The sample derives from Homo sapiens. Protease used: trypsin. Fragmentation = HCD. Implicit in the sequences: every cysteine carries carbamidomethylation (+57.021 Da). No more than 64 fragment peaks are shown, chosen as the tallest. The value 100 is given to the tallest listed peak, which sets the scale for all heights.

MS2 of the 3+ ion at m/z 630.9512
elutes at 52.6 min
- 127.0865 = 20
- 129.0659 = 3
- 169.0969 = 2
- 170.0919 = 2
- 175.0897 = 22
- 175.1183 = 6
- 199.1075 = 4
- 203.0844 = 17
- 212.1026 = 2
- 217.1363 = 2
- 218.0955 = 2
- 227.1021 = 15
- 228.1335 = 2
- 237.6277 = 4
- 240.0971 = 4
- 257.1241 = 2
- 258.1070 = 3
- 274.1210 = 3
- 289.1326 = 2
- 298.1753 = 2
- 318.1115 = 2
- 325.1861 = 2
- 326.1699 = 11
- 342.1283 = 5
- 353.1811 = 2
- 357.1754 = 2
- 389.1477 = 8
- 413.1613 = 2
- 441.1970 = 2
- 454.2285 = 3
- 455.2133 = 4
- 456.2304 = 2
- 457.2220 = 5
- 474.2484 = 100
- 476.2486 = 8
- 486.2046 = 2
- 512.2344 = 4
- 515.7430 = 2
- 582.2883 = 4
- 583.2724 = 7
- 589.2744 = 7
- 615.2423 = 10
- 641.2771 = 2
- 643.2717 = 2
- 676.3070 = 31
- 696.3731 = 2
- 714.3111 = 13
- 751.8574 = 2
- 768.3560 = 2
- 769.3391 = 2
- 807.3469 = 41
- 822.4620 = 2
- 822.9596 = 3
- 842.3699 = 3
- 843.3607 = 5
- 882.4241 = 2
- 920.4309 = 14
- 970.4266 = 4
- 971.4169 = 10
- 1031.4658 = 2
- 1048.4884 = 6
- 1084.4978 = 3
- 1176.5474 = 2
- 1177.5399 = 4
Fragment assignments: 175.12 is y1 +R; 474.25 is y4 +PAM; 237.63 is y4^2+; 589.27 is y5 +D; 676.31 is y6 +S; 807.35 is y7 +M; 920.43 is y8 +I; 1048.49 is y9 +Q; 1177.54 is y10 +Q[Deamidated]; 751.86 is y13^2+ +PEV; 203.08 is b2 +AM; 274.12 is b3 +A; 389.15 is b4 +D; 486.20 is b5 +P; 615.24 is b6 +E; 714.31 is b7 +V; 843.36 is b8 +Q[Deamidated]; 971.42 is b9 +Q; 1084.50 is b10 +I; 289.13 is y2-NH3; 457.22 is y4-NH3; 1031.47 is y9-NH3; 515.74 is y9-H2O^2+; 175.09 is a2; 169.10 is internal PA; 199.11 is internal PE-CO; 227.10 is internal PE; 258.11 is internal Q[Deamidated]Q; 318.11 is internal MAD; 326.17 is internal PEV; 342.13 is internal DPE; 357.18 is internal VQ[Deamidated]Q; 441.20 is internal DPEV; 455.21 is internal PEVQ[Deamidated]; 583.27 is internal PEVQ[Deamidated]Q
Ranked matches:
1. AMADPEVQ[Deamidated]QIMSDPAMR	95%
Modifications: deamidation on Q8
Calculated monoisotopic mass: 1889.8322 Da
Bond coverage: 13 of 16
Protein: Stress-induced-phosphoprotein 1 (STIP1, P31948)
Species: Homo sapiens
Measured neutral mass: 1889.832 Da
Order not fixed by the main ion series: A1-M2, P14-M16